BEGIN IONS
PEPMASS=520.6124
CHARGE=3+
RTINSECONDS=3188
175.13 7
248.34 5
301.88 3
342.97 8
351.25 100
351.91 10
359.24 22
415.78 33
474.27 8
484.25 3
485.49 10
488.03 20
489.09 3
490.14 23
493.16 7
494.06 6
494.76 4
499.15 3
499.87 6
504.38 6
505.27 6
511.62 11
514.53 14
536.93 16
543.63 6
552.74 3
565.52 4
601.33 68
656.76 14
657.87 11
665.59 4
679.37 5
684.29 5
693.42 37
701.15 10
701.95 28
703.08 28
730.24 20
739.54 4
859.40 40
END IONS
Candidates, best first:
1. (+229.16)-EELEEARDIAR, 99%
Elemental formula: C62[13C]4H111N18[15N]O24
Intensity explained: 48%
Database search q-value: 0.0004
Species: Mus musculus
Neutral mass: 1558.815 Da
Labelled peaks:
m/z 175.13: y1
m/z 351.25: y6^2+
m/z 359.24: y3 or b1
m/z 415.78: y7^2+
m/z 474.27: y4
m/z 514.53: precursor-H2O^3+
m/z 536.93: y9^2+
m/z 693.42: b10^2+
m/z 730.24: b4
m/z 859.40: b5

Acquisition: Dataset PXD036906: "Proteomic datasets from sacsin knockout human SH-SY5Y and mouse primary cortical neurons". The sample was obtained from Mus musculus. Proteins were digested with trypsin. Tandem mass spectra were obtained by CID. Fragment m/z values are accurate only to about 0.5.